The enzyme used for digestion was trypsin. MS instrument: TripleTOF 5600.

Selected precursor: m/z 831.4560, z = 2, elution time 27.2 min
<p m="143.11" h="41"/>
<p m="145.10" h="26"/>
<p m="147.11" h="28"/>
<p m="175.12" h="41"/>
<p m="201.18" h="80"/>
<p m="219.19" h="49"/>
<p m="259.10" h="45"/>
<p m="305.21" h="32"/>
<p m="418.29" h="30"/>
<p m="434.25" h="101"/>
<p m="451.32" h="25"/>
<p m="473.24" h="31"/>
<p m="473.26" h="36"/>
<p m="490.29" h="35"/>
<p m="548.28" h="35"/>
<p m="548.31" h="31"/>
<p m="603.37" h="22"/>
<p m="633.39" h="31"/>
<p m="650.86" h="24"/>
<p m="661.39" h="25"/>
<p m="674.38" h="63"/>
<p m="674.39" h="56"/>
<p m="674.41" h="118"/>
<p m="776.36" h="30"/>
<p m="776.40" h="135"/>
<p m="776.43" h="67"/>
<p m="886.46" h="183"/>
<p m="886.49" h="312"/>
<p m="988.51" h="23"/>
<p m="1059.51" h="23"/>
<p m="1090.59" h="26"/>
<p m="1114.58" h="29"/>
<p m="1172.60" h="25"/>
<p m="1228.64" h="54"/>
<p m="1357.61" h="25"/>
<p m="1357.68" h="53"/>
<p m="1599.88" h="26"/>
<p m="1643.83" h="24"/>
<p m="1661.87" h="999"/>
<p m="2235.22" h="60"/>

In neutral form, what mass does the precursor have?
1660.897 Da; that is (m/z − 1.00728) times 2.

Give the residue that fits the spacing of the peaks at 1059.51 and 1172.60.
Difference 113.09, in line with leucine or isoleucine (L/I) (residue mass 113.08).

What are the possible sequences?
(itraq8)-ENIDPDALPFAR (high)

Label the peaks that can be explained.
- y1, 175.12
- intact tag, 305.21
- b1, 434.25
- y4-NH3, 473.26
- y4, 490.29
- b2, 548.31
- y5, 603.37
- a3, 633.39
- b3, 661.39
- y6, 674.39
- b4, 776.40
- y8, 886.49
- b6, 988.51
- b7, 1059.51
- y10, 1114.58
- b8, 1172.60
- y11, 1228.64

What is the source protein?
Malic enzyme (Ahy_A02g010012, A0A445EIS2), residues 391 to 402; the same sequence is also encoded elsewhere (other genes: 4).

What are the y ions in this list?
y1, y4, y5, y6, y8, y10 and y11.

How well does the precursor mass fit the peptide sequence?
By calculation the m/z is 831.4436, which means an error of +14.9 ppm.